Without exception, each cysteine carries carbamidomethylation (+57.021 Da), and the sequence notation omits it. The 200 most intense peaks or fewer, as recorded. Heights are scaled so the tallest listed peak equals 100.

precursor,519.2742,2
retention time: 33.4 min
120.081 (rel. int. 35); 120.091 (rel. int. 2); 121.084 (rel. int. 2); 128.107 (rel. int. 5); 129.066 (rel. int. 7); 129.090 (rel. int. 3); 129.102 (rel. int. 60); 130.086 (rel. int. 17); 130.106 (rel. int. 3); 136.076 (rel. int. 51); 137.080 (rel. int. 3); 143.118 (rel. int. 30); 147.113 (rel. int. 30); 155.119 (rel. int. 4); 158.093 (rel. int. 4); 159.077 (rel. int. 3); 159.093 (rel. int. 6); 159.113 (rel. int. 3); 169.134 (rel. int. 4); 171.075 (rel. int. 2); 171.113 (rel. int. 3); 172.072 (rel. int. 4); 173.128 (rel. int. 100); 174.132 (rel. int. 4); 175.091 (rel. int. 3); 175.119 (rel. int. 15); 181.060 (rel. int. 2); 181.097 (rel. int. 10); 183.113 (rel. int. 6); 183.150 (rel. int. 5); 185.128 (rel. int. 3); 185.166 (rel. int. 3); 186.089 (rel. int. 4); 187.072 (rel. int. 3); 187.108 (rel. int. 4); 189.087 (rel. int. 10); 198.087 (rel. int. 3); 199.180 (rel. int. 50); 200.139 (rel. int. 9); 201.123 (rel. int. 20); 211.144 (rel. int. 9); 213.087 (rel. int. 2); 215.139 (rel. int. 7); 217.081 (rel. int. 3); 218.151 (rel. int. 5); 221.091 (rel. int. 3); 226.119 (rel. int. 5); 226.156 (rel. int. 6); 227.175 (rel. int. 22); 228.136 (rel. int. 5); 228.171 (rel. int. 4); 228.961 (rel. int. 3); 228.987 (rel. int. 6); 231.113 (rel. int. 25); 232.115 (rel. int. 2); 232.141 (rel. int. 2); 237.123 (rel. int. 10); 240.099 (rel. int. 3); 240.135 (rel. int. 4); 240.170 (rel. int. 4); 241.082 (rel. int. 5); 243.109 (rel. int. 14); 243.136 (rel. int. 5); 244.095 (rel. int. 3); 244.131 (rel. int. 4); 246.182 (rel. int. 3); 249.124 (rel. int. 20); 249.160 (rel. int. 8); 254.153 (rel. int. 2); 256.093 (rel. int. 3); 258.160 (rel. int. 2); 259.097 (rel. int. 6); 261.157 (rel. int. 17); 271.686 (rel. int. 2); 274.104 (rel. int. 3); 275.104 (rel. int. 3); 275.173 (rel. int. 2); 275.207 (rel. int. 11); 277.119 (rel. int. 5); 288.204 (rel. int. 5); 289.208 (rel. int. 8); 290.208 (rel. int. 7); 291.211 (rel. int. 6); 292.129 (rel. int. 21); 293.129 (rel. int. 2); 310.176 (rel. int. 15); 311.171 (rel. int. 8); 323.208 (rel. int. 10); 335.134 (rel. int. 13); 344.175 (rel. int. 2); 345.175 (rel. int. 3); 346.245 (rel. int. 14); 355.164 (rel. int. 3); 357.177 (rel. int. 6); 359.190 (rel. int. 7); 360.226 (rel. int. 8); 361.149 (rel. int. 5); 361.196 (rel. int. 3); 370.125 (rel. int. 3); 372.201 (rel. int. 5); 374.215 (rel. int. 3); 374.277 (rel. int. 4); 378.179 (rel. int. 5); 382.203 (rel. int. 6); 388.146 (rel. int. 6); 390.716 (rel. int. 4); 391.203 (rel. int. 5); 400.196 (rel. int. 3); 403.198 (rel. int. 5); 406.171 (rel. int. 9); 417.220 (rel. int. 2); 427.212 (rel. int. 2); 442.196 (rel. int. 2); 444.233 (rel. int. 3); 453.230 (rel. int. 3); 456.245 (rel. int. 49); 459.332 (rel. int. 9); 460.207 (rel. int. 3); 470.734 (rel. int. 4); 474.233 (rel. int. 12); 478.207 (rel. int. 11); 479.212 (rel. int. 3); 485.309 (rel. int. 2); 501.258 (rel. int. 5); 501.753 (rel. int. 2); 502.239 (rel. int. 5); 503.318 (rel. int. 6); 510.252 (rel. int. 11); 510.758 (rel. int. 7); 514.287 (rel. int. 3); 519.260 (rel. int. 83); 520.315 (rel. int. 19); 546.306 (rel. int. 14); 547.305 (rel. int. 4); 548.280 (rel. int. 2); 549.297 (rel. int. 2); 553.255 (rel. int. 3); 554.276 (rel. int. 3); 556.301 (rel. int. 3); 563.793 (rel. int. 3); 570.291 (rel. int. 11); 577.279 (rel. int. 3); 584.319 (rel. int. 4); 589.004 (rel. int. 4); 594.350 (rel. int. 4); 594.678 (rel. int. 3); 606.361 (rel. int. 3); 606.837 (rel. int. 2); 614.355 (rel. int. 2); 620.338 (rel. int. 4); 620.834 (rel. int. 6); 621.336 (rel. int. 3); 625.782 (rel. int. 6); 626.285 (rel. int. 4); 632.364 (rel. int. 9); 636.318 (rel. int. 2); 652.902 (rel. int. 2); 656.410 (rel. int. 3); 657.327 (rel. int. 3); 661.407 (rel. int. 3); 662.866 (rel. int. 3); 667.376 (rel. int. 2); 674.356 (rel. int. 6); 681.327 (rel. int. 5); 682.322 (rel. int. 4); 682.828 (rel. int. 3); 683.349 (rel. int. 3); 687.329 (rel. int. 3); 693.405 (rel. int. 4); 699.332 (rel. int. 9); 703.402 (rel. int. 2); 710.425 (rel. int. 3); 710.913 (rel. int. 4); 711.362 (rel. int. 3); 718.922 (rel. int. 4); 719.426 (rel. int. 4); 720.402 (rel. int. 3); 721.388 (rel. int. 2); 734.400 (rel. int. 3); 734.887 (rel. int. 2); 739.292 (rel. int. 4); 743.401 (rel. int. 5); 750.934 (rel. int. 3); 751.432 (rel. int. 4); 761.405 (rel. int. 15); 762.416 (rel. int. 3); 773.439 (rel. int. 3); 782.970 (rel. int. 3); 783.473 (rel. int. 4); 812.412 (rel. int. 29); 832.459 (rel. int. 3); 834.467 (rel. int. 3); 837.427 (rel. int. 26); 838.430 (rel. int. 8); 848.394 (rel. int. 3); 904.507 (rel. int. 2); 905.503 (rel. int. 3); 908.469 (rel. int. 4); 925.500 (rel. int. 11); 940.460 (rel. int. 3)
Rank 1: TVYQWVNK (very high, 99%)
Modifications: none | Calculated mass: 1036.5342 Da | Error: -0.3 ppm | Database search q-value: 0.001 | Precursor neutral mass: 1036.534 Da
Fragment ions:
129.102: y1-H2O
130.086: y1-NH3
130.106: y1-H2O isotope
136.076: immonium Y
137.080: immonium Y isotope
147.113: y1
159.093: immonium W
173.128: a2
174.132: a2 isotope
183.113: b2-H2O
201.123: b2
244.131: y2-NH3
261.157: y2
360.226: y3
400.196: int WVN
474.233: b4-H2O
478.207: int YQW
479.212: int YQW isotope
546.306: y4
547.305: y4 isotope
577.279: int VYQW
657.327: y5-NH3
674.356: y5
837.427: y6
838.430: y6 isotope
Probably co-isolated: KELEQSPIVLSGELHNQR/4 at m/z 520.03, with y1 175.119, y3 417.220, b7 812.412, b8 925.500, y8 940.460

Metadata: Conditions of this sample: organism: Metallosphaera javensis; material: whole cells; treatment: none (host monoculture). The protease used was trypsin. Precursors were fragmented using HCD; instrument: Orbitrap Exploris 480.